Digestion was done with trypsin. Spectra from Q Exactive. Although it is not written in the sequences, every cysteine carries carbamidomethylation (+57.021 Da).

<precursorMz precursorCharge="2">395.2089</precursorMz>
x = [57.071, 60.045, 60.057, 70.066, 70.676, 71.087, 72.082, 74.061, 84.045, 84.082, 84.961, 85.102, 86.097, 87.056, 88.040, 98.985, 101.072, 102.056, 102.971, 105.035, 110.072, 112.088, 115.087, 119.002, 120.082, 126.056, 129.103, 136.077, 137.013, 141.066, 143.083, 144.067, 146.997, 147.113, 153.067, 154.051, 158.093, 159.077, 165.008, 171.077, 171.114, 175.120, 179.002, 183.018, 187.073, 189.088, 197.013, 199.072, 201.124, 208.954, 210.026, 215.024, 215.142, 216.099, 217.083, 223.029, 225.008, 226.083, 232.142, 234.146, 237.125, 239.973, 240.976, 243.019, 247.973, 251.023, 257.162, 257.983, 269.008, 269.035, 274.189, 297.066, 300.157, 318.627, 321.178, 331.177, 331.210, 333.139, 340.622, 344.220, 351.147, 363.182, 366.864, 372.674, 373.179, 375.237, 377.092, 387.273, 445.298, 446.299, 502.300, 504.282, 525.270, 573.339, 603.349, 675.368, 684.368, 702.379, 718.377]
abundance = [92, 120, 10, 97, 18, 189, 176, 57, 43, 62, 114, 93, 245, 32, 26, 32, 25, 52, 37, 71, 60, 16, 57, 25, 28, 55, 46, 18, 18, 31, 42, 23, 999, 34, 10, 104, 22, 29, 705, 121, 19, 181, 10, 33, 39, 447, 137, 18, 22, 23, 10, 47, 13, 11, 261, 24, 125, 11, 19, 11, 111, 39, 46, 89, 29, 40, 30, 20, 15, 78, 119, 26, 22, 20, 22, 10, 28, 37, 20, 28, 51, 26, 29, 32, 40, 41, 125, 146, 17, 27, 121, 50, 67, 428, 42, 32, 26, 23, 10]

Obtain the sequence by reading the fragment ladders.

With a charge of 2+, the precursor at m/z 395.2089 amounts to 788.403 Da as a neutral molecule.

y series | from C-terminus | start H2O + H+ (19.018):
y1 175.120: +156.102 = R
y2 274.189: +99.069 = V
y3 387.273: +113.084 = L/I
y4 502.300: +115.027 = D
y5 573.339: +71.039 = A
y6 702.379: +129.040 = E
Subtract the last y ion from the whole peptide (MH+): 87.03 = S

The spectrum matches SEADLVR, whose calculated mass is 788.403 Da. Note that the steps do not separate L from I.

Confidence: near certain
Peak annotations: 60.045 a1, 72.082 V immonium, 84.045 E-H2O immonium, 86.097 L/I immonium, 88.040 D immonium, 102.056 E immonium, 112.088 R-NH3 immonium, 158.093 y1-NH3, 175.120 y1, 189.088 a2, 199.072 b2-H2O, 217.083 b2, 257.162 y2-NH3, 274.189 y2, 300.157 internal-ADL, 387.273 y3, 502.300 y4, 573.339 y5, 684.368 y6-H2O, 702.379 y6